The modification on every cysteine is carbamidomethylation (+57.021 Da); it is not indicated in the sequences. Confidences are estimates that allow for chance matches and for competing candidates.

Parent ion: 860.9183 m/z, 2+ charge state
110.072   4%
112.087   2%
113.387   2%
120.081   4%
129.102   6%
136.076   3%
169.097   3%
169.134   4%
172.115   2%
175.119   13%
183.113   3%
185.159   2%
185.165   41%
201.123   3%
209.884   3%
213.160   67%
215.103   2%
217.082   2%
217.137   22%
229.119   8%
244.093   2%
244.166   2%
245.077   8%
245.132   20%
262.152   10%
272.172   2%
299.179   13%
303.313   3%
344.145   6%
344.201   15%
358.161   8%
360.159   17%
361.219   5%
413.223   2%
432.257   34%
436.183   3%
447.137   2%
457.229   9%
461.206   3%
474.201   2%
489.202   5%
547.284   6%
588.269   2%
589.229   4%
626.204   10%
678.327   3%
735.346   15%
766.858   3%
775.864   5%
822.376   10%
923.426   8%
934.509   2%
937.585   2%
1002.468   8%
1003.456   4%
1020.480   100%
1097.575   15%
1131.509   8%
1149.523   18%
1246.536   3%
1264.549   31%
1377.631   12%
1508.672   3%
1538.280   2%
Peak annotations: y1 +R at 175.119, y2 +S at 262.152, y3 +V at 361.219, y4 +A at 432.257, y5 +D at 547.284, y6 +M at 678.327, y7 +G at 735.346, y8 +S at 822.376, y9 +T at 923.426, y10 +P at 1020.480, y11 +E at 1149.523, y12 +D at 1264.549, y13 +L at 1377.631, y14 +M at 1508.672, b2 +VL at 213.160, b3 +M at 344.201, y10-H2O at 1002.468, y10-NH3 at 1003.456, y11-H2O at 1131.509, y12-H2O at 1246.536, a2 at 185.165, int(LD-CO) at 201.123, int(DE-CO) at 217.082, int(LM-CO) at 217.137, int(LD) at 229.119, int(DE) at 245.077, int(LM) at 245.132, int(LDE) at 358.161, int(MLD) at 360.159, int(PTSGM) at 474.201, int(MLDE) at 489.202, int(PTSGMD) at 589.229, imm R-NH3 at 112.087
Candidate: VLMLDEPTSGMDAVSR
Estimated confidence: very strong
Precursor mass error: +2.8 ppm | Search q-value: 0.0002 | Organism: Mus musculus | Residues the ladder does not order: V1-L2

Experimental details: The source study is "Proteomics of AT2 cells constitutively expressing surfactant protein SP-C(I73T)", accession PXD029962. organism=Mus musculus. Recorded for this sample: strain: C57BL/6J; material: isolated lung alveolar type 2 cells; genotype: Sftpc I73T knock-in with Emc3 deletion in AT2 cells (I73T/CreERT;Emc3 flox/flox). Protein digestion was performed with trypsin. The mass spectrometer used was Q Exactive HF, with HCD as the fragmentation method.